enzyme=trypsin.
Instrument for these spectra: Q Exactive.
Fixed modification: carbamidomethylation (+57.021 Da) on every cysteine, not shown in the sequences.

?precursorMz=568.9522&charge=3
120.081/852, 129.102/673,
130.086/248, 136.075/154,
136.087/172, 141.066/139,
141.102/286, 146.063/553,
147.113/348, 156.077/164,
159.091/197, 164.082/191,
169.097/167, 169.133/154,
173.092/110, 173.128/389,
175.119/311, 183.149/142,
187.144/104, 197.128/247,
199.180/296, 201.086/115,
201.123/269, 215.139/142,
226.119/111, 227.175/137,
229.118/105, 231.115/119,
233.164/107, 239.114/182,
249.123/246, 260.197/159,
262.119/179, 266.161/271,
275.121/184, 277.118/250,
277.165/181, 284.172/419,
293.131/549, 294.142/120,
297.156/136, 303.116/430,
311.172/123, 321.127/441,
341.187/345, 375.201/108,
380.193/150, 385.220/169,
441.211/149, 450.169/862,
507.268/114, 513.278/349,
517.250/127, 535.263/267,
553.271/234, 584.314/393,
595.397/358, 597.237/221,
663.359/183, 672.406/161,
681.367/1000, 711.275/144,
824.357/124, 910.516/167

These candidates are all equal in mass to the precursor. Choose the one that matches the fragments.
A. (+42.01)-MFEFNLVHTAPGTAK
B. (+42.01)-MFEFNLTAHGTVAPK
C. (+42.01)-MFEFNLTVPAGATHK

(+42.01)-MFEFNLTVPAGATHK, candidate C. Matched b and y ion counts: 6 for A, 6 for B and 12 for C.

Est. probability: 99%
Peaks accounted for:
immonium F: 120.081
y1-H2O: 129.102
y1-NH3: 130.086
internal PA-CO: 141.102
a1: 146.063
y1: 147.113
internal PA: 169.097
internal VP-CO: 169.133
internal AT: 173.092
internal TV-CO: 173.128
internal LT-CO: 187.144
internal VP: 197.128
internal TV: 201.123
internal LT: 215.139
internal PAG: 226.119
internal TH: 239.114
internal FE-CO: 249.123
internal FN: 262.119
y2-H2O: 266.161
internal FE: 277.118
y2: 284.172
a2: 293.131
internal PAGA: 297.156
b2-H2O: 303.116
b2: 321.127
y7^2+: 341.187
internal FNL: 375.201
y3: 385.220
b3: 450.169
y5: 513.278
internal PAGATH: 535.263
y6: 584.314
b4: 597.237
y7-H2O: 663.359
y7: 681.367
b5: 711.275
b6: 824.357